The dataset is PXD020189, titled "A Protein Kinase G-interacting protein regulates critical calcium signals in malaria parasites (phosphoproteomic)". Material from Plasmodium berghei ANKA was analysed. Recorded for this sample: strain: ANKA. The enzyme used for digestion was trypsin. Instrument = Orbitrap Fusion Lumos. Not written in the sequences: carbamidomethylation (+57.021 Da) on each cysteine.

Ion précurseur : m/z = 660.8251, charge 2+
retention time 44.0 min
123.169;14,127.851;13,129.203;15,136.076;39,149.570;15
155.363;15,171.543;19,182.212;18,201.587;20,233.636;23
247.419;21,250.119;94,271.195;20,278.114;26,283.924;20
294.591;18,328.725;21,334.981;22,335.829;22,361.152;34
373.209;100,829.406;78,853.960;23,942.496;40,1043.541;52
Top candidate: NYTINDNLPEK
Confidence in the match: 90%
Other contenders: -
Chemical formula: C57H89N15O21 | Calculated mass: 1319.6357 Da | Matched intensity: 59% | From protein: Serine repeat antigen 1 (PBANKA_0305100, A0A509AH14) | Residues: 602-612 | Taxon: Plasmodium berghei
Fragment annotation: y3 = 373.209; y7 = 829.406; y8 = 942.496; y9 = 1043.541; b2 = 278.114; b3-H2O = 361.152; a2 = 250.119; Imm-Y = 136.076